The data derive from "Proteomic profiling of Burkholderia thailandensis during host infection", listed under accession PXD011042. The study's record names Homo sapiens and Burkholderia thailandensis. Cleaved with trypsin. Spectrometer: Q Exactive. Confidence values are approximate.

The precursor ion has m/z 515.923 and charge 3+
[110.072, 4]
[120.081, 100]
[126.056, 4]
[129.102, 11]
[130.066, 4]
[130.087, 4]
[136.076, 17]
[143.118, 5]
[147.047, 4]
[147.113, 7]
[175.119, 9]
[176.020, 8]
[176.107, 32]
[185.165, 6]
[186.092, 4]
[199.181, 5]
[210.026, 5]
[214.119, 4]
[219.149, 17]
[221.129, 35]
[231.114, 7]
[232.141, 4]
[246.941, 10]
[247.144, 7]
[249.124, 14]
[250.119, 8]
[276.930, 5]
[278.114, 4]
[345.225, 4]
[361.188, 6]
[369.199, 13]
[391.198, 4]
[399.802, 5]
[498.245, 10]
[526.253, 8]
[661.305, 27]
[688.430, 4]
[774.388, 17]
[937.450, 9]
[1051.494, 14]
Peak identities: y1 at 175.119, y2 at 232.141, y3 at 369.199, y4 at 498.245, y5 at 661.305, y6 at 774.388, y7 at 937.450, y8 at 1051.494, y8++ at 526.253, b2 at 249.124, b2-H2O at 231.114, a2 at 221.129, int. VN at 214.119, int. FV-CO at 219.149, int. FV at 247.144, int. NY-CO at 250.119, int. NY at 278.114, int. FVN at 361.188, int. NYL at 391.198, Imm-H at 110.072, Imm-F at 120.081, Imm-Y at 136.076
Top candidate: FTFVNYLYEHGR [near certain, 99%]
Modified residues: none
Theoretical neutral mass: 1544.7412 Da
Intensity explained: 73%
Backbone bonds with an ion: 9 of 11
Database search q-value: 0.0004
Protein: L-ornithine 5-monooxygenase (pvdA, A0AAW9D659)
Position in protein: 76-87
Protein's organism: Burkholderia thailandensis
Observed mass: 1544.747 Da
Order taken from the database: F1-T2, F3-V4